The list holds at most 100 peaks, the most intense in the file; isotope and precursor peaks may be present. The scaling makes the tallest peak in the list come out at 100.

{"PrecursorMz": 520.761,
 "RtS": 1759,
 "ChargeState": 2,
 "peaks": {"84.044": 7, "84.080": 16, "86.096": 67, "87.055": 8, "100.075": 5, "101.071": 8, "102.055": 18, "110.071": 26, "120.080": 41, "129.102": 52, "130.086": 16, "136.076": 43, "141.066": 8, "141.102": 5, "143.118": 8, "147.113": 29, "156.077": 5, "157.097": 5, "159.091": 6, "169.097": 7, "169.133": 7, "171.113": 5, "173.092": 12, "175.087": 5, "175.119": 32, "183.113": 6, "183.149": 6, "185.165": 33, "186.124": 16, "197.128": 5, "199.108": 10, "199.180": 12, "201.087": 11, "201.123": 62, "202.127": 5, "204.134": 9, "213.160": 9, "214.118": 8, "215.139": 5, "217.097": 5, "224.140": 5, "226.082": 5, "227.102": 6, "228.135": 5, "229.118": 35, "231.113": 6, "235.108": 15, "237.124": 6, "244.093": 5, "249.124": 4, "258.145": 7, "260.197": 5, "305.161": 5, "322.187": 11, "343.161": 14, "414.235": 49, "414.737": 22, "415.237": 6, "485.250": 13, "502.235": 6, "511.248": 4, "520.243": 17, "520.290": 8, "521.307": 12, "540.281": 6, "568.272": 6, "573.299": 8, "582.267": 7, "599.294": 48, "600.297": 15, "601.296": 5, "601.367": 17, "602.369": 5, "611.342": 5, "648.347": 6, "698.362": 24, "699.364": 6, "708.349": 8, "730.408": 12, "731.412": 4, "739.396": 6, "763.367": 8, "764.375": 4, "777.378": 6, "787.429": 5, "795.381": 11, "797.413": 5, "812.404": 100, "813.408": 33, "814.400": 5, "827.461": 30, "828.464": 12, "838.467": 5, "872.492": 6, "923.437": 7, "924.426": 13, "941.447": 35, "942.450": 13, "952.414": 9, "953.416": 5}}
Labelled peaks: imm(E-H2O) = 84.04, imm(N) = 87.06, imm(E) = 102.06, imm(F) = 120.08, imm(Y) = 136.08, y1 = 175.12, a2 = 201.12, a2 iso1 = 202.13, b2 = 229.12, y2-NH3 = 305.16, y2 = 322.19, b3 = 343.16, y3 = 485.25, y4-NH3 = 582.27, y4 = 599.29, y4 iso1 = 600.30, y4 iso2 = 601.30, y5 = 698.36, y5 iso1 = 699.36, y6-NH3 = 795.38, y6 = 812.40, y6 iso1 = 813.41, y7-H2O = 923.44, y7-NH3 = 924.43, y7 = 941.45, y7 iso1 = 942.45
Proposed sequence: VENVNYFR (99%)
Mods: none | Formula: C47H69N13O14 | Monoisotopic mass: 1039.5087 Da | Share of listed intensity explained: 43% | Bond coverage: 7 of 7 | Protein match: 2-amino-3-ketobutyrate coenzyme A ligase (kbl, A0A2G9II59) | Residues: 300-307 | Observed mass: 1039.507 Da | Residues the ladder does not order: none

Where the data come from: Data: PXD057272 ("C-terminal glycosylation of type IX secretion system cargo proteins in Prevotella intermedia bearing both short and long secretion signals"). The origin of the sample is Prevotella intermedia ATCC 25611 = DSM 20706. The study characterises C-terminal glycosylation and signal cleavage of type IX secretion system cargo proteins in Prevotella intermedia, which carry short or long C-terminal signal domains. Membrane and outer membrane vesicle fractions were partially deglycosylated, separated by SDS-PAGE into gel segments and analysed by LC-MS/MS; culture fluid proteins below 10 kDa were analysed to locate cleavage sites. Sample details: strain: ATCC 25611; medium: brain-heart infusion and tryptic soy broth with hemin, vitamin K and cysteine; time: 24 h growth. The sample was digested using trypsin. Acquisition was done on Orbitrap Fusion Lumos.